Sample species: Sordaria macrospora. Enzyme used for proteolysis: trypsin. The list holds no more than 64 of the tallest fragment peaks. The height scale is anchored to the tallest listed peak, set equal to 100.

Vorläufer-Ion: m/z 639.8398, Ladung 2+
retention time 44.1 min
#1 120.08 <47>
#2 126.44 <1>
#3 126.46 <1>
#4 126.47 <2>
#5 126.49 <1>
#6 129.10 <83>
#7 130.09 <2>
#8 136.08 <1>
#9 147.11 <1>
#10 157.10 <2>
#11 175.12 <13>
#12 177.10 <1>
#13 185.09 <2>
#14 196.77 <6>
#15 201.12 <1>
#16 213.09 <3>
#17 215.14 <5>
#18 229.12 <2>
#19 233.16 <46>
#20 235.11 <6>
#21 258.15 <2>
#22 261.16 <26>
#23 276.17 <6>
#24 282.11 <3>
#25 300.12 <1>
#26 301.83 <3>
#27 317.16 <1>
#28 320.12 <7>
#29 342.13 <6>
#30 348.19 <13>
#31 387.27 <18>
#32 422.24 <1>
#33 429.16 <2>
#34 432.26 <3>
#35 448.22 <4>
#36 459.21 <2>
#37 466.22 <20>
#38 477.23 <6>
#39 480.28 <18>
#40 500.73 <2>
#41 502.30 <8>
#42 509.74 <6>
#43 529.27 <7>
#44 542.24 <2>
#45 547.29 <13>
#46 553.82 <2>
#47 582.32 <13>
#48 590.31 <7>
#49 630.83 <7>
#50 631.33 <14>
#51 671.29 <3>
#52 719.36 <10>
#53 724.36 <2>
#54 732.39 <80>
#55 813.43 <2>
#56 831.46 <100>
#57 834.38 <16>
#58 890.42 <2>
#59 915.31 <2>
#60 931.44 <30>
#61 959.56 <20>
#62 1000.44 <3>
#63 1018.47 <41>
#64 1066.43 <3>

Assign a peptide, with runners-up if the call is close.
1) DGFKVTEDLVR (confidence 0.99)

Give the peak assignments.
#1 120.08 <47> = ?
#2 126.44 <1> = ?
#3 126.46 <1> = ?
#4 126.47 <2> = ?
#5 126.49 <1> = ?
#6 129.10 <83> = ?
#7 130.09 <2> = ?
#8 136.08 <1> = ?
#9 147.11 <1> = ?
#10 157.10 <2> = ?
#11 175.12 <13> = y1+
#12 177.10 <1> = ?
#13 185.09 <2> = ?
#14 196.77 <6> = ?
#15 201.12 <1> = int(VT)
#16 213.09 <3> = ?
#17 215.14 <5> = ?
#18 229.12 <2> = int(DL)
#19 233.16 <46> = ?
#20 235.11 <6> = ?
#21 258.15 <2> = ?
#22 261.16 <26> = ?
#23 276.17 <6> = int(FK)
#24 282.11 <3> = ?
#25 300.12 <1> = ?
#26 301.83 <3> = ?
#27 317.16 <1> = ?
#28 320.12 <7> = b3+
#29 342.13 <6> = ?
#30 348.19 <13> = ?
#31 387.27 <18> = y3+
#32 422.24 <1> = ?
#33 429.16 <2> = ?
#34 432.26 <3> = int(GFKV)
#35 448.22 <4> = b4+
#36 459.21 <2> = ?
#37 466.22 <20> = ?
#38 477.23 <6> = ?
#39 480.28 <18> = y8++
#40 500.73 <2> = ?
#41 502.30 <8> = y4+
#42 509.74 <6> = ?
#43 529.27 <7> = b5-H2O+
#44 542.24 <2> = ?
#45 547.29 <13> = b5+
#46 553.82 <2> = y9++
#47 582.32 <13> = y10++
#48 590.31 <7> = ?
#49 630.83 <7> = precursor-H2O++
#50 631.33 <14> = y5+
#51 671.29 <3> = ?
#52 719.36 <10> = ?
#53 724.36 <2> = ?
#54 732.39 <80> = y6+
#55 813.43 <2> = ?
#56 831.46 <100> = y7+
#57 834.38 <16> = ?
#58 890.42 <2> = ?
#59 915.31 <2> = ?
#60 931.44 <30> = ?
#61 959.56 <20> = y8+
#62 1000.44 <3> = ?
#63 1018.47 <41> = ?
#64 1066.43 <3> = ?
Another precursor seems to contribute: LFSPDELESNK, 2+, precursor 639.81. Ions: y1+ = 147.11; b2+ = 261.16; b3+ = 348.19; y4+ = 477.23; y5+ = 590.31; y6+ = 719.36; y7+ = 834.38; b8+ = 931.44; b9+ = 1018.47